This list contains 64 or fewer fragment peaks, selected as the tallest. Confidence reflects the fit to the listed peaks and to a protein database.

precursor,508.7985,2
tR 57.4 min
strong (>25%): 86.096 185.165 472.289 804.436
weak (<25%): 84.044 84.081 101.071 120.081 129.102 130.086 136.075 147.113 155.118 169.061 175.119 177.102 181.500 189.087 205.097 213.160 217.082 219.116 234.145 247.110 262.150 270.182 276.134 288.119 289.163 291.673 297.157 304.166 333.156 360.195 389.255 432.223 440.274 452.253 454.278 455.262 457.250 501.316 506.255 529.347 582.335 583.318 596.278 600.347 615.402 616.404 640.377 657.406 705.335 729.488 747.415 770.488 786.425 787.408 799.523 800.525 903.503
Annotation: 84.044 imm Q-NH3, 86.096 imm L/I, 101.071 imm Q, 120.081 imm F, 175.119 y1, 177.102 int(GF-CO), 185.165 a2, 205.097 int(GF), 213.160 b2, 262.150 y2, 270.182 b3, 276.134 int(FQ), 291.673 y5-H2O(2+), 304.166 int(VGF), 333.156 int(GFQ), 432.223 int(VGFQ), 452.253 y8(2+), 454.278 y4-H2O, 455.262 y4-NH3, 472.289 y4, 582.335 y5-H2O, 583.318 y5-NH3, 600.347 y5, 747.415 y6, 786.425 y7-H2O, 787.408 y7-NH3, 804.436 y7, 903.503 y8
Proposed peptide: IVGFQPLSR
Confidence in the match: high, 99%
Modified residues: none
Monoisotopic mass: 1015.5815 Da
Matched intensity: 79%
Cleavages seen: 7 of 8
From protein: Uncharacterized protein (KIW84_015369, A0A9D5BQC6)
Position in protein: 546-554
Stretches of unproven order: P6-L7
Likely also present: M(+15.99)VLQGILAR, 2+, precursor 508.80. Ions: 247.110 b2, 360.195 b3, 529.347 y5, 657.406 y6, 770.488 y7

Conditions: The biological material was derived from Lathyrus oleraceus. Recorded for this sample: material: chloroplast membrane fraction; extract: sucrose gradient membrane fraction, in-gel tryptic digest. Protein digestion was performed with trypsin. The data come from Orbitrap Eclipse.